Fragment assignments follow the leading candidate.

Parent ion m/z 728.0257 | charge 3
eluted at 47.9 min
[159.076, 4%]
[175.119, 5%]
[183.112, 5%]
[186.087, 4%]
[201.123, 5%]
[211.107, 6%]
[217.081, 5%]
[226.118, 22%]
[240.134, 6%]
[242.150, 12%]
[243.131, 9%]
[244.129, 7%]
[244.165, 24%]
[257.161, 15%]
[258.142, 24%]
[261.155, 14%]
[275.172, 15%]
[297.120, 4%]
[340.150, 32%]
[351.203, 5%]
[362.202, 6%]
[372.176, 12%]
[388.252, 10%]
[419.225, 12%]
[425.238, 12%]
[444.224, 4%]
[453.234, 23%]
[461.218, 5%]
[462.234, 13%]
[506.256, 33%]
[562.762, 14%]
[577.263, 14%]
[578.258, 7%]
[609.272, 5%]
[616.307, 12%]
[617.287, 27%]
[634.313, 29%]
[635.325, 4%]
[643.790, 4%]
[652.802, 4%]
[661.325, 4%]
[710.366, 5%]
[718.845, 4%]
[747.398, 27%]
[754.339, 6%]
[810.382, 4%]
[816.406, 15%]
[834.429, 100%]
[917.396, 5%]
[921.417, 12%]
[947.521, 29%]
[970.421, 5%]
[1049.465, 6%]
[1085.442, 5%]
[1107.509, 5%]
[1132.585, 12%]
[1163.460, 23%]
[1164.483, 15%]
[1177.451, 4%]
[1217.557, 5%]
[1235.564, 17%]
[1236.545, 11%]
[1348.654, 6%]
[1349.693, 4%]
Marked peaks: 834.429 y(8), 506.256 y(5), 634.313 y(6), 947.521 y(9), 617.287 y(6)-NH3, 747.398 y(7), 258.142 int(KE), 1235.564 b(11), 816.406 y(8)-H2O, 261.155 y(2), 577.263 b(5), 462.234 b(4), 242.150 int(QI), 419.225 y(4), 616.307 y(6)-H2O, 921.417 b(8), 1132.585 y(11), 244.129 y(2)-NH3, 362.202 y(3), 240.134 int(KE-H2O), 1348.654 b(12), 609.272 b(11)-H2O++, 1107.509 b(10), 183.112 int(IS-H2O), 461.218 b(8)++, 1217.557 b(11)-H2O, 201.123 int(IS), 217.081 int(ES), 186.087 int(GQ), 444.224 b(4)-H2O, 159.076 a(2)
Proposed sequence: ADKFDKESEGQISLQSGTNK
P(correct): 99%
Calculated mass: 2181.0550 Da
Precursor error: +0.1 ppm
Species: Mytilus edulis
Residues whose order the peaks leave open: A1-F4, K6-S8, N19-K20

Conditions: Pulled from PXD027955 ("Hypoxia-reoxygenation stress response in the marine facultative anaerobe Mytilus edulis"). Taxonomy: Mytilus edulis. Sample conditions: material: digestive gland mitochondria; extract: phosphoprotein enrichment; treatment: hypoxia-reoxygenation (10 min anoxia, 15 min reoxygenation). enzyme=trypsin. The mass spectrometer used for acquisition was Q Exactive.